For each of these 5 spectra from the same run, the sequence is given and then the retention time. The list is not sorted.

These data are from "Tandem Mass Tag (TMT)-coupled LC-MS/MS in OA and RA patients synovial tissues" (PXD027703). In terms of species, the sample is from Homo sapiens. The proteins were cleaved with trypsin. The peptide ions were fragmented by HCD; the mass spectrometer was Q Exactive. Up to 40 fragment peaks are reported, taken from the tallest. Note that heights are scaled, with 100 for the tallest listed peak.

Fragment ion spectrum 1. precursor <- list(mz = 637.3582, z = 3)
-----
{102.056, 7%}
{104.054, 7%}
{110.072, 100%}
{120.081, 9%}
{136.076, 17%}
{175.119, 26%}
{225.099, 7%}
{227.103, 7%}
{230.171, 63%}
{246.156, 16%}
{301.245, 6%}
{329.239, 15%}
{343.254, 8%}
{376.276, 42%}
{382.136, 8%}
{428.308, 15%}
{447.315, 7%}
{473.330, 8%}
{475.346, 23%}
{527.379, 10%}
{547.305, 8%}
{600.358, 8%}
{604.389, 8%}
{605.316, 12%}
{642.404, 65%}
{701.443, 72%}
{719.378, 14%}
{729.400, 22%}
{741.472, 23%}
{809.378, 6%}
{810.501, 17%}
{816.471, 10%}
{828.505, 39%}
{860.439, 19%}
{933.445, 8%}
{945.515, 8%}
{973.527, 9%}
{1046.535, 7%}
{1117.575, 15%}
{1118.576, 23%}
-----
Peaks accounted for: y1 +K[+229.1629] at 376.276, y2 +V at 475.346, y3 +E at 604.389, y4 +P at 701.443, y5 +D at 816.471, y6 +E at 945.515, b1 +[+229.1629]-V at 329.239, b2 +V at 428.308, b3 +V at 527.379, b4 +D at 642.404, b5 +V at 741.472, b6 +S at 828.505, b9^2+ +HED at 605.316, b6-H2O at 810.501, a1 at 301.245, internal SH at 225.099, internal PE at 227.103, internal HED at 382.136, imm. E at 102.056, imm. H at 110.072, whole tag at 230.171
Assignment: [+229.1629]-VVVDVSHEDPEVK[+229.1629]
Est. probability: 0.99
Recorded at 29.2 min

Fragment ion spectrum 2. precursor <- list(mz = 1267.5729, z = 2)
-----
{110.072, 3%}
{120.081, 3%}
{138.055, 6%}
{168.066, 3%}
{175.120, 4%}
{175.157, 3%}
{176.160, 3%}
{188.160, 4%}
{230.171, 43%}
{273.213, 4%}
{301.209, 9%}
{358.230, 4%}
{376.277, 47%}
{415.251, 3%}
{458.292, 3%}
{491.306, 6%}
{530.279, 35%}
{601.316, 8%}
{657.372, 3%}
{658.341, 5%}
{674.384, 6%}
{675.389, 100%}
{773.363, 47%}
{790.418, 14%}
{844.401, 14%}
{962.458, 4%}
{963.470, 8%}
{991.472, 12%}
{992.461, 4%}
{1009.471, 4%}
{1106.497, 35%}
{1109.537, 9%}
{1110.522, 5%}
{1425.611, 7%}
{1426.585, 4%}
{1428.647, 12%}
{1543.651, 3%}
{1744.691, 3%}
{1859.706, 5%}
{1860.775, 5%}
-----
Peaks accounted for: y1 +K[+229.1629] at 376.277, y2 +D at 491.306, y4 +PS at 675.389, y5 +D at 790.418, y7 +GD at 962.458, y8 +F at 1109.537, y11 +GFD at 1428.647, b1 +[+229.1629]-A at 301.209, b2 +G at 358.230, b3 +G at 415.251, b4 +D at 530.279, b5 +A at 601.316, b6 +G at 658.341, b7 +D at 773.363, b8 +A at 844.401, b9 +F at 991.472, b10 +D at 1106.497, b13 +GFD at 1425.611, y4-H2O at 657.372, a1 at 273.213, a9 at 963.470, imm. F at 120.081, whole tag at 230.171
Assignment: [+229.1629]-AGGDAGDAFDGFDFGDDPSDK[+229.1629]
Est. probability: 0.99
Recorded at 41.9 min

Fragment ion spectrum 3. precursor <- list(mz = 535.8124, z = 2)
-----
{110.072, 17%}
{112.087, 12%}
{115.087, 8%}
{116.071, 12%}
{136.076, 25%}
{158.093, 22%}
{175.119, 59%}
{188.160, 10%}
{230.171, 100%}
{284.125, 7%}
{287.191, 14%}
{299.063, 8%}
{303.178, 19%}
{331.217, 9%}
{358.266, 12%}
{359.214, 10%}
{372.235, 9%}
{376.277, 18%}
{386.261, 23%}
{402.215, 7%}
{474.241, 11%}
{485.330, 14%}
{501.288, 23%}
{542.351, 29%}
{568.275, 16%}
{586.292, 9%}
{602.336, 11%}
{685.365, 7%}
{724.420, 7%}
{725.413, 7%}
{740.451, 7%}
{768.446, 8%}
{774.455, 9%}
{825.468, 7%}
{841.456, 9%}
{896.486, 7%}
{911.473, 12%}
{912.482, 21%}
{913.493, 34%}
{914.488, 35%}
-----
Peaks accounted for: y1 +R at 175.119, y3 +GA at 303.178, y6 +GPQ[+0.9840] at 586.292, y7 +V at 685.365, b1 +[+229.1629]-G at 287.191, b2 +V at 386.261, b3 +V at 485.330, b4 +G at 542.351, b6 +PQ[+0.9840] at 768.446, b7 +G at 825.468, y1-NH3 at 158.093, a2 at 358.266, a6 at 740.451, internal GPQ[+0.9840] at 284.125, imm. R-NH3 at 112.087, whole tag at 230.171
Assignment: [+229.1629]-GVVGPQ[+0.9840]GAR
Est. probability: 0.98
Recorded at 16.5 min

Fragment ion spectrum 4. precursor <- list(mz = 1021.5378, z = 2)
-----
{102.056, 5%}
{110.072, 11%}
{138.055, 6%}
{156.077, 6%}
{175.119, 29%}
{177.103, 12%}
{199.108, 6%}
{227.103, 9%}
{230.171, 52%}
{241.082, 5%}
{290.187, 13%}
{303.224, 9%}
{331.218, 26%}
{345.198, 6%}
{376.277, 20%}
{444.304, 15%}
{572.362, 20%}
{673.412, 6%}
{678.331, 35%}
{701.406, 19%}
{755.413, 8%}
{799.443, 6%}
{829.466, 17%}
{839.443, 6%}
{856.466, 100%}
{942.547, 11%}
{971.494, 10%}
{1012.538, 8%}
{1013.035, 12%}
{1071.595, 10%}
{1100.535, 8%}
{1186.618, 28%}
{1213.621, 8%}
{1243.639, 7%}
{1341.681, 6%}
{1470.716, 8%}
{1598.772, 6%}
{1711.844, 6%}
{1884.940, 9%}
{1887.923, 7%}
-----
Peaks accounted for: y1 +R at 175.119, y7 at 799.443, y8 +G at 856.466, y9 +N[+0.9840] at 971.494, y10 +E at 1100.535, y11 +L at 1213.621, y12 +Q at 1341.681, y13 +E at 1470.716, y14 +Q at 1598.772, b1 +[+229.1629]-T at 331.218, b2 +L at 444.304, b3 +Q at 572.362, b4 +E at 701.406, b5 +Q at 829.466, b6 +L at 942.547, b7 +E at 1071.595, b8 +N[+0.9840] at 1186.618, b9 +G at 1243.639, y8-NH3 at 839.443, a1 at 303.224, a4 at 673.412, prec-H2O^2+ at 1012.538, prec-NH3^2+ at 1013.035, imm. E at 102.056, whole tag at 230.171
Assignment: [+229.1629]-TLQEQLEN[+0.9840]GPNTQLAR
Est. probability: 0.99
Recorded at 34.1 min

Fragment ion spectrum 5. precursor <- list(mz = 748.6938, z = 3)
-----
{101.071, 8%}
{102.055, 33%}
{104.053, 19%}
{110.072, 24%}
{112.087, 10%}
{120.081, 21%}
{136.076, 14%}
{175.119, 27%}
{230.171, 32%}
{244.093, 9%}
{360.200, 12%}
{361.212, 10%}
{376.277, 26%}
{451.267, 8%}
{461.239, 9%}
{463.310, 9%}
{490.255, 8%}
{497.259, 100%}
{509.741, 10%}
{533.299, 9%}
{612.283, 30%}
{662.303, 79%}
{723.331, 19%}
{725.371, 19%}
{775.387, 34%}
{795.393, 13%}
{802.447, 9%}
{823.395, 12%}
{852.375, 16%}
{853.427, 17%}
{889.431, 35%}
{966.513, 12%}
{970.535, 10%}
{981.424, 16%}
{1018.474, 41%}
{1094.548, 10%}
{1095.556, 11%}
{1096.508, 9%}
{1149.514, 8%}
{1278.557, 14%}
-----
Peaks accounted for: y1 +R at 175.119, y3 +AN at 360.200, y4 +H at 497.259, y5 +N[+0.9840] at 612.283, y6 +L at 725.371, y7 +Q at 853.427, y8 +I at 966.513, y9 +E at 1095.556, b1 +[+229.1629]-M at 361.212, b2 +E at 490.255, b4 +GD at 662.303, b5 +L at 775.387, b6 +N at 889.431, b7 +E at 1018.474, b8 +M at 1149.514, b9 +E at 1278.557, internal NE at 244.093, imm. Q at 101.071, imm. E at 102.055, imm. M at 104.053, imm. H at 110.072, imm. R-NH3 at 112.087, whole tag at 230.171
Assignment: [+229.1629]-MEGDLNEMEIQLN[+0.9840]HANR
Est. probability: 0.99
Recorded at 41.4 min